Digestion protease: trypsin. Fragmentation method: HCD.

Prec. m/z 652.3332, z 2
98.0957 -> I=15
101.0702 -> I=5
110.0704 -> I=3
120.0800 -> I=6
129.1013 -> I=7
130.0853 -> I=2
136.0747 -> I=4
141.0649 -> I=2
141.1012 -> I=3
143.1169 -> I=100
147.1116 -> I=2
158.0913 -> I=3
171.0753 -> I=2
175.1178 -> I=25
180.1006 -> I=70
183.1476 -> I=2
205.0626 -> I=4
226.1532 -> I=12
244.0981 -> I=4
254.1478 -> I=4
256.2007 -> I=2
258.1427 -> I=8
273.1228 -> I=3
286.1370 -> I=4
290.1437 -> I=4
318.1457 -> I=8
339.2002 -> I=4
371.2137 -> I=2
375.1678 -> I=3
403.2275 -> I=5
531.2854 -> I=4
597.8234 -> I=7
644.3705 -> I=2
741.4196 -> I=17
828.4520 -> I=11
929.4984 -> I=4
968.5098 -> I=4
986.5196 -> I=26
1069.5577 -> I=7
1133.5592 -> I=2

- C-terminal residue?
  R, arginine.

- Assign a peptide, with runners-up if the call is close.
  [Carbamidomethyl]-IM[Oxidation]GTSPLQIDR
Estimated probability: 85%
Other candidates: something unlisted (15%)

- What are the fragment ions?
  imm. Q: 101.07
a1: 143.12
y1-NH3: 158.09
y1: 175.12
int(M[Oxidation]G): 205.06
b2-CH4SO: 254.15
int(TSP): 286.14
y2: 290.14
b2: 318.15
int(PLQ): 339.20
y6^2: 371.21
b3: 375.17
y3: 403.23
y4: 531.29
y5: 644.37
y6: 741.42
y7: 828.45
y8: 929.50
y9-H2O: 968.51
y9: 986.52
y10-CH4SO: 1069.56
y10: 1133.56

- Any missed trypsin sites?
  Zero.

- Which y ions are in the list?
  y1, y2, y3, y4, y5, y6, y7, y8, y9 and y10.